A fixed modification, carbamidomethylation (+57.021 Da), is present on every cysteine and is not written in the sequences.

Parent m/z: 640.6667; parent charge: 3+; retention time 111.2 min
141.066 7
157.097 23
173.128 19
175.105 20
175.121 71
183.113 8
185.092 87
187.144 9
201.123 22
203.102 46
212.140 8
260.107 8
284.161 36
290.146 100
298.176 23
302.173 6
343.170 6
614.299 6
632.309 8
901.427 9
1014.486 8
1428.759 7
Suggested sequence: TTVTTLLGMALADARDDR
Reliability: 0.90
Alternatives: none found
Mods: none; Elemental formula: C79H138N24O29S; Precursor error: +0.0 ppm; Bonds covered: 5 of 17; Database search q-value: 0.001; Precursor neutral mass: 1918.978 Da
Marked peaks: 173.128 = int TV-CO, 175.105 = a2+, 175.121 = y1+, 183.113 = int TV-H2O, 185.092 = b2-H2O+, 201.123 = int TV, 203.102 = b2+, 260.107 = int GMA, 284.161 = b3-H2O+, 290.146 = y2+, 302.173 = b3+, 343.170 = int DAR, 614.299 = y5-H2O+, 632.309 = y5+

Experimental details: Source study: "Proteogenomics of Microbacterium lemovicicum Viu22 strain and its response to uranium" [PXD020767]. Species sampled: Microbacterium sp. LEw-1055. Sample details: strain: Viu22. The digestion used trypsin. Acquisition was done on Q Exactive HF.